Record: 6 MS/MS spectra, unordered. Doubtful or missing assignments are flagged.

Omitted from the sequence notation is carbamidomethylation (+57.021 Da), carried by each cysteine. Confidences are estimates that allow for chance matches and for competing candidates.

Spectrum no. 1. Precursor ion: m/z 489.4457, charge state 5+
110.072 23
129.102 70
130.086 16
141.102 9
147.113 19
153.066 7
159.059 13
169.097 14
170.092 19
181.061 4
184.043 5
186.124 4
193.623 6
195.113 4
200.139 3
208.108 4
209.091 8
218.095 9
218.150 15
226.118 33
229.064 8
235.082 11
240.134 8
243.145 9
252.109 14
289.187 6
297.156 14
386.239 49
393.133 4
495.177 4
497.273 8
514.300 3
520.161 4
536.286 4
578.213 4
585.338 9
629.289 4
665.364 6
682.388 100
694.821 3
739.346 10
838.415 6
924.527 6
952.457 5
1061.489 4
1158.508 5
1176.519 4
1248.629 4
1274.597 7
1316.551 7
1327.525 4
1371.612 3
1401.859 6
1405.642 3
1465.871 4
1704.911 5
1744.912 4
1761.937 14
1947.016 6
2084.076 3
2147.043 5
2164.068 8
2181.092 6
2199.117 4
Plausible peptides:
  NMNHGQGGQRPNEVNKPAQPAAK (0.99)
What each peak is:
110.072 23 imm H
129.102 70 y1-H2O
130.086 16 y1-NH3
141.102 9 internal-PA-CO
147.113 19 y1
153.066 7 unassigned
159.059 13 unassigned
169.097 14 internal-PA
170.092 19 unassigned
181.061 4 unassigned
184.043 5 unassigned
186.124 4 unassigned
193.623 6 y4++
195.113 4 unassigned
200.139 3 y2-H2O
208.108 4 unassigned
209.091 8 unassigned
218.095 9 a2
218.150 15 y2
226.118 33 internal-QP
229.064 8 b2-NH3
235.082 11 unassigned
240.134 8 internal-PAA
243.145 9 internal-NK
252.109 14 internal-NH
289.187 6 y3
297.156 14 internal-PAQ
386.239 49 y4
393.133 4 unassigned
495.177 4 unassigned
497.273 8 y5-NH3
514.300 3 y5
520.161 4 unassigned
536.286 4 internal-PAQPAA
578.213 4 unassigned
585.338 9 y6
629.289 4 unassigned
665.364 6 y7-NH3
682.388 100 y7
694.821 3 unassigned
739.346 10 unassigned
838.415 6 unassigned
924.527 6 y9
952.457 5 unassigned
1061.489 4 unassigned
1158.508 5 unassigned
1176.519 4 unassigned
1248.629 4 unassigned
1274.597 7 unassigned
1316.551 7 unassigned
1327.525 4 unassigned
1371.612 3 unassigned
1401.859 6 unassigned
1405.642 3 unassigned
1465.871 4 unassigned
1704.911 5 y16
1744.912 4 y17-NH3
1761.937 14 y17
1947.016 6 y19
2084.076 3 y20
2147.043 5 unassigned
2164.068 8 unassigned
2181.092 6 y21-NH3
2199.117 4 unassigned

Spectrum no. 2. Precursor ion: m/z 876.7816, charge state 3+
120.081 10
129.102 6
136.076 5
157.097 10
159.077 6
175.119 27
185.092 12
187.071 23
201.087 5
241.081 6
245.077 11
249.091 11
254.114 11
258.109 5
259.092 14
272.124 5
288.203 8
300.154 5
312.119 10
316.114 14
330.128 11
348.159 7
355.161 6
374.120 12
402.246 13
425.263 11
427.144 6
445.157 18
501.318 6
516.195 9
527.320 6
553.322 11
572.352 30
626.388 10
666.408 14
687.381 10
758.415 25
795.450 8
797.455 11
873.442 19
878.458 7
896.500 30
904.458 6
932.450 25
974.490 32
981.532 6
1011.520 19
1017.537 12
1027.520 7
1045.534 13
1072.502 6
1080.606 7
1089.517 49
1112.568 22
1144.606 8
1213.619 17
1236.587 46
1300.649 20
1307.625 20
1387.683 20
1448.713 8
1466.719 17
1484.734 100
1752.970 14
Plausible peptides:
  M(ox)TVGNKN(deam)GLLVPSSTTDTELQHIR (0.45)
  M(ox)TVGNKN(deam)GLIVPSSTTDTELQHIR (0.45)
  M(ox)TVGN(deam)KNGLLVPSSTTDTELQHIR (0.10)
What each peak is, taking the likeliest candidate:
120.081 10 unassigned
129.102 6 internal-VG-CO
136.076 5 unassigned
157.097 10 internal-VG
159.077 6 unassigned
175.119 27 y1
185.092 12 b2-CH4SO
187.071 23 unassigned
201.087 5 unassigned
241.081 6 unassigned
245.077 11 unassigned
249.091 11 b2
254.114 11 internal-PSS-H2O
258.109 5 unassigned
259.092 14 unassigned
272.124 5 internal-PSS
288.203 8 y2
300.154 5 unassigned
312.119 10 unassigned
316.114 14 unassigned
330.128 11 unassigned
348.159 7 b3
355.161 6 unassigned
374.120 12 unassigned
402.246 13 unassigned
425.263 11 y3
427.144 6 unassigned
445.157 18 unassigned
501.318 6 unassigned
516.195 9 unassigned
527.320 6 unassigned
553.322 11 y4
572.352 30 unassigned
626.388 10 unassigned
666.408 14 y5
687.381 10 unassigned
758.415 25 unassigned
795.450 8 y6
797.455 11 unassigned
873.442 19 unassigned
878.458 7 unassigned
896.500 30 y7
904.458 6 a9
932.450 25 b9
974.490 32 unassigned
981.532 6 b10-CH4SO
1011.520 19 y8
1017.537 12 a10
1027.520 7 b10-H2O
1045.534 13 b10
1072.502 6 unassigned
1080.606 7 b11-CH4SO
1089.517 49 unassigned
1112.568 22 y9
1144.606 8 b11
1213.619 17 y10
1236.587 46 unassigned
1300.649 20 y11
1307.625 20 unassigned
1387.683 20 y12
1448.713 8 unassigned
1466.719 17 y13-H2O
1484.734 100 y13
1752.970 14 unassigned

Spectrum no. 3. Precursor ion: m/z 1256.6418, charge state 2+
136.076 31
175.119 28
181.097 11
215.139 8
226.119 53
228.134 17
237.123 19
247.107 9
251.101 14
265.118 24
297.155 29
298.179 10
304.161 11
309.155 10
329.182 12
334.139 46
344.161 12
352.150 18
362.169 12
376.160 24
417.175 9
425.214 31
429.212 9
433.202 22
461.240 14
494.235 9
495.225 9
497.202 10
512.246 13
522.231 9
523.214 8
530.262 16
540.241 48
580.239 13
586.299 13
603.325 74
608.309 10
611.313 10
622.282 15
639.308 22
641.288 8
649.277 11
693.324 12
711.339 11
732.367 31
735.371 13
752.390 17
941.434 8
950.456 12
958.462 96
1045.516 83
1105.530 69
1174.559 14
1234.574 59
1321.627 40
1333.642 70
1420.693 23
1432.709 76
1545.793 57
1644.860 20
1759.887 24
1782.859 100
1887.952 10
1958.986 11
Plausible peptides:
  LNTPQAQDVIVVEFPEEPLW(diox)R (0.90)
What each peak is:
136.076 31 unassigned
175.119 28 y1
181.097 11 unassigned
215.139 8 unassigned
226.119 53 internal-PQ
228.134 17 b2
237.123 19 unassigned
247.107 9 unassigned
251.101 14 unassigned
265.118 24 unassigned
297.155 29 internal-PQA
298.179 10 unassigned
304.161 11 unassigned
309.155 10 unassigned
329.182 12 b3
334.139 46 unassigned
344.161 12 unassigned
352.150 18 unassigned
362.169 12 unassigned
376.160 24 y2-NH3
417.175 9 unassigned
425.214 31 internal-PQAQ
429.212 9 internal-PLW(diox)
433.202 22 unassigned
461.240 14 unassigned
494.235 9 unassigned
495.225 9 unassigned
497.202 10 unassigned
512.246 13 unassigned
522.231 9 unassigned
523.214 8 unassigned
530.262 16 unassigned
540.241 48 internal-PQAQD
580.239 13 unassigned
586.299 13 y4-NH3
603.325 74 y4
608.309 10 b6-NH3
611.313 10 unassigned
622.282 15 unassigned
639.308 22 internal-PQAQDV
641.288 8 unassigned
649.277 11 unassigned
693.324 12 unassigned
711.339 11 unassigned
732.367 31 y5
735.371 13 b7-H2O
752.390 17 unassigned
941.434 8 y7-NH3
950.456 12 b9-NH3
958.462 96 y7
1045.516 83 unassigned
1105.530 69 y8
1174.559 14 unassigned
1234.574 59 y9
1321.627 40 unassigned
1333.642 70 y10
1420.693 23 unassigned
1432.709 76 y11
1545.793 57 y12
1644.860 20 y13
1759.887 24 y14
1782.859 100 unassigned
1887.952 10 y15
1958.986 11 y16

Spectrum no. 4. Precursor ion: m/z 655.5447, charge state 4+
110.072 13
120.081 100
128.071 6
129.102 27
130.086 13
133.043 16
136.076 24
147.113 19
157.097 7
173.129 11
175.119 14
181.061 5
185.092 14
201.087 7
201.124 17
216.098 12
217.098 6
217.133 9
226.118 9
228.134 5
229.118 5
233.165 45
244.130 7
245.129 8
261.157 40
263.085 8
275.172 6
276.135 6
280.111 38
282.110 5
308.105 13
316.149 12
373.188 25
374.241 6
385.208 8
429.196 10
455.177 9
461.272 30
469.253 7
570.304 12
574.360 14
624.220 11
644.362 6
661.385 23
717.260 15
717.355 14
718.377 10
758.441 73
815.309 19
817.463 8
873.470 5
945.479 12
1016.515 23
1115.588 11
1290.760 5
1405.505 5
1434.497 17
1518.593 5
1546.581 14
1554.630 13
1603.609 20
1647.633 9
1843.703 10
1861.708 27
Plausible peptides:
  CFFEDAAVGPDGELTVDPSISLNK with a calcium ion in place of two protons (+37.947 Da); the site is not settled (0.90)
What each peak is:
110.072 13 unassigned
120.081 100 imm F
128.071 6 unassigned
129.102 27 y1-H2O
130.086 13 y1-NH3
133.043 16 a1
136.076 24 unassigned
147.113 19 y1
157.097 7 internal-VG
173.129 11 internal-TV-CO
175.119 14 unassigned
181.061 5 unassigned
185.092 14 internal-PS
201.087 7 unassigned
201.124 17 internal-TV
216.098 12 unassigned
217.098 6 unassigned
217.133 9 unassigned
226.118 9 unassigned
228.134 5 internal-LN
229.118 5 unassigned
233.165 45 unassigned
244.130 7 y2-NH3
245.129 8 unassigned
261.157 40 y2
263.085 8 unassigned
275.172 6 unassigned
276.135 6 unassigned
280.111 38 a2
282.110 5 unassigned
308.105 13 b2
316.149 12 internal-TVD
373.188 25 unassigned
374.241 6 y3
385.208 8 internal-PSIS
429.196 10 unassigned
455.177 9 b3
461.272 30 y4
469.253 7 unassigned
570.304 12 unassigned
574.360 14 y5
624.220 11 unassigned
644.362 6 y6-NH3
661.385 23 y6
717.260 15 unassigned
717.355 14 unassigned
718.377 10 unassigned
758.441 73 y7
815.309 19 unassigned
817.463 8 unassigned
873.470 5 y8
945.479 12 unassigned
1016.515 23 unassigned
1115.588 11 unassigned
1290.760 5 unassigned
1405.505 5 unassigned
1434.497 17 unassigned
1518.593 5 a14
1546.581 14 b14
1554.630 13 unassigned
1603.609 20 unassigned
1647.633 9 b15
1843.703 10 b17-H2O
1861.708 27 b17

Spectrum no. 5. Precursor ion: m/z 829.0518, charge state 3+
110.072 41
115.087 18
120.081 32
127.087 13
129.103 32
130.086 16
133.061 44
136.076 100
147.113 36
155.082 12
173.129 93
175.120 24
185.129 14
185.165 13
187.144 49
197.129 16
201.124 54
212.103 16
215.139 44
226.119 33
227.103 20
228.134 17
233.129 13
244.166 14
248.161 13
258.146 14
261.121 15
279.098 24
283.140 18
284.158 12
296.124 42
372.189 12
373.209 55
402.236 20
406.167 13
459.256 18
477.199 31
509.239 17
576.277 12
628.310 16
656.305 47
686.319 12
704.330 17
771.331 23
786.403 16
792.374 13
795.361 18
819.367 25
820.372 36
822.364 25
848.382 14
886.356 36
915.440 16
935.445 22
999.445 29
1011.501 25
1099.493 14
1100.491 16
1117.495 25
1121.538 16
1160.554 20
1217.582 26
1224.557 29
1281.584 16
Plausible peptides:
  TVGNPYTDVQQGPQIDNDM(ox)FTK via the M+1 peak (0.99)
What each peak is:
110.072 41 unassigned
115.087 18 unassigned
120.081 32 imm F
127.087 13 unassigned
129.103 32 y1-H2O
130.086 16 y1-NH3
133.061 44 unassigned
136.076 100 imm Y
147.113 36 y1
155.082 12 unassigned
173.129 93 a2
175.120 24 unassigned
185.129 14 unassigned
185.165 13 unassigned
187.144 49 unassigned
197.129 16 unassigned
201.124 54 b2
212.103 16 unassigned
215.139 44 unassigned
226.119 33 unassigned
227.103 20 unassigned
228.134 17 unassigned
233.129 13 unassigned
244.166 14 unassigned
248.161 13 y2
258.146 14 b3
261.121 15 unassigned
279.098 24 unassigned
283.140 18 internal-QGP
284.158 12 unassigned
296.124 42 unassigned
372.189 12 b4
373.209 55 unassigned
402.236 20 unassigned
406.167 13 unassigned
459.256 18 unassigned
477.199 31 internal-PYTD
509.239 17 unassigned
576.277 12 unassigned
628.310 16 unassigned
656.305 47 unassigned
686.319 12 unassigned
704.330 17 internal-PYTDVQ
771.331 23 y6
786.403 16 unassigned
792.374 13 unassigned
795.361 18 unassigned
819.367 25 unassigned
820.372 36 unassigned
822.364 25 y7-CH4SO
848.382 14 b8
886.356 36 y7
915.440 16 unassigned
935.445 22 y8-CH4SO
999.445 29 y8
1011.501 25 unassigned
1099.493 14 unassigned
1100.491 16 unassigned
1117.495 25 unassigned
1121.538 16 unassigned
1160.554 20 y10-CH4SO
1217.582 26 y11-CH4SO
1224.557 29 y10
1281.584 16 y11

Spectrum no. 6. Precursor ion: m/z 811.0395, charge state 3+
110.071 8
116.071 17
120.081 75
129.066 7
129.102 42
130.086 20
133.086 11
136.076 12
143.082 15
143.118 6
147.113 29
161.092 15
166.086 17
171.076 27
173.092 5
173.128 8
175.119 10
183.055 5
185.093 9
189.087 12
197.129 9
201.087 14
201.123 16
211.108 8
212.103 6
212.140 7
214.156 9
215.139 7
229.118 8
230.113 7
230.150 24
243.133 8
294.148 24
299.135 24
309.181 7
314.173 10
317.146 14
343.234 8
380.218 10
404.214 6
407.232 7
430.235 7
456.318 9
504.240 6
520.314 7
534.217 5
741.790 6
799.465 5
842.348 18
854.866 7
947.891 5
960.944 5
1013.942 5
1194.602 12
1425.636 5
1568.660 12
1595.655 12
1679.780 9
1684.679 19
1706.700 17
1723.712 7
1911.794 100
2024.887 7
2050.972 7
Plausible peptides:
  STQIEEAVGNLCLDDIDILM(ox)K plus a calcium ion in place of two protons (+37.947 Da), site not determined (0.40)
What each peak is:
110.071 8 unassigned
116.071 17 unassigned
120.081 75 unassigned
129.066 7 unassigned
129.102 42 y1-H2O
130.086 20 y1-NH3
133.086 11 unassigned
136.076 12 unassigned
143.082 15 unassigned
143.118 6 unassigned
147.113 29 y1
161.092 15 a2
166.086 17 unassigned
171.076 27 b2-H2O
173.092 5 unassigned
173.128 8 unassigned
175.119 10 unassigned
183.055 5 unassigned
185.093 9 unassigned
189.087 12 b2
197.129 9 unassigned
201.087 14 unassigned
201.123 16 unassigned
211.108 8 unassigned
212.103 6 unassigned
212.140 7 unassigned
214.156 9 unassigned
215.139 7 unassigned
229.118 8 unassigned
230.113 7 unassigned
230.150 24 y2-CH4SO
243.133 8 unassigned
294.148 24 y2
299.135 24 b3-H2O
309.181 7 unassigned
314.173 10 unassigned
317.146 14 b3
343.234 8 y3-CH4SO
380.218 10 unassigned
404.214 6 unassigned
407.232 7 y3
430.235 7 b4
456.318 9 y4-CH4SO
504.240 6 unassigned
520.314 7 y4
534.217 5 unassigned
741.790 6 unassigned
799.465 5 unassigned
842.348 18 unassigned
854.866 7 unassigned
947.891 5 unassigned
960.944 5 unassigned
1013.942 5 unassigned
1194.602 12 unassigned
1425.636 5 unassigned
1568.660 12 b14
1595.655 12 unassigned
1679.780 9 unassigned
1684.679 19 unassigned
1706.700 17 unassigned
1723.712 7 unassigned
1911.794 100 b17
2024.887 7 b18
2050.972 7 y18-CH4SO

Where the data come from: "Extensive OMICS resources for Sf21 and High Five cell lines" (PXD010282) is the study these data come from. Organisms in this study: Spodoptera frugiperda and Trichoplusia ni. Protease used: trypsin. The software merged each recognised isotope cluster into one peak at charge 1.